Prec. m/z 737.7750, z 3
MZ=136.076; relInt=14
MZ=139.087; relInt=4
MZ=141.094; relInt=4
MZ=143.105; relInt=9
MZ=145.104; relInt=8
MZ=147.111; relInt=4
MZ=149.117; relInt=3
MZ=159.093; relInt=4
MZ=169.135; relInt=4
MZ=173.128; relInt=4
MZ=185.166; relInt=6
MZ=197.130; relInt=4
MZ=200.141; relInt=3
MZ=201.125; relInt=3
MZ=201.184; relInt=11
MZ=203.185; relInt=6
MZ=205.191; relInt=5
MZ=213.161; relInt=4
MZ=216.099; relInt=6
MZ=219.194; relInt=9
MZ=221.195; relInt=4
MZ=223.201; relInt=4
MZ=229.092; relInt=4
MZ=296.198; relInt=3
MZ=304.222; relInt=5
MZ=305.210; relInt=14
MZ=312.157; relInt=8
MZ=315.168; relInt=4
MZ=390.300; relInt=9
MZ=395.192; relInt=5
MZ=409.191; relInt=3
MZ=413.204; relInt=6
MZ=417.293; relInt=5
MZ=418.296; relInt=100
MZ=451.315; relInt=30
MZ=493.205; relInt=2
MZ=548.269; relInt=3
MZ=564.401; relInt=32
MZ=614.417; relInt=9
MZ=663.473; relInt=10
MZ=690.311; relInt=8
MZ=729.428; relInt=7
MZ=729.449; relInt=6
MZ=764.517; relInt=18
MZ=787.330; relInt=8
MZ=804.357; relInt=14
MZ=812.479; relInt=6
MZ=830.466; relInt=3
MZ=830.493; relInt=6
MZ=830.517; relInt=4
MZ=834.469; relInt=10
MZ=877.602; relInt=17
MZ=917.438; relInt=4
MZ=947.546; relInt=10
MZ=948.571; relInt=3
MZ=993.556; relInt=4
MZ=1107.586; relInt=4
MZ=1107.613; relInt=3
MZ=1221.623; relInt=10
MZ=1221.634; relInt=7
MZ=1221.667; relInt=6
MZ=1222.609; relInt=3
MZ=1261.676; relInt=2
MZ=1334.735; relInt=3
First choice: (+304.21)-IPVDTYNNILTVLK(+304.21)
Probability: 99%
Modifications: an iTRAQ 8-plex tag on the N-terminus and an iTRAQ 8-plex tag on K14; Error: -4.7 ppm; Matched intensity: 62%; Backbone bonds with an ion: 11 of 13; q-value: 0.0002; Source protein: Vacuolar protein sorting-associated protein 35 (VPS35, A0ABI7W6R7); Observed mass: 2210.303 Da; Order not fixed by the main ion series: P2-V3
Assigned peaks: 451.315 [y1] | 564.401 [y2] | 663.473 [y3] | 764.517 [y4] | 877.602 [y5] | 418.296 [b1] | 614.417 [b3] | 729.449 [b4] | 830.493 [b5] | 993.556 [b6] | 1221.634 [b8] | 1334.735 [b9] | 812.479 [b5-H2O] | 390.300 [a1] | 169.135 [int PV-CO] | 173.128 [int TV-CO] | 185.166 [int VL-CO] | 197.130 [int PV] | 201.125 [int TV] | 213.161 [int VL] | 229.092 [int NN] | 312.157 [int PVD] | 413.204 [int PVDT] | 493.205 [int TYNN] | 690.311 [int PVDTYN] | 136.076 [imm Y] | 305.210 [cleaved tag]

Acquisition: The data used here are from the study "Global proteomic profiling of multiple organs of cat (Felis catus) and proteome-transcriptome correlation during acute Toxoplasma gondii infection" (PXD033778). The sample under study is from Felis catus. Sample details: time: 7 days post-infection. The peptides come from proteins digested with trypsin. Source instrument: TripleTOF 5600.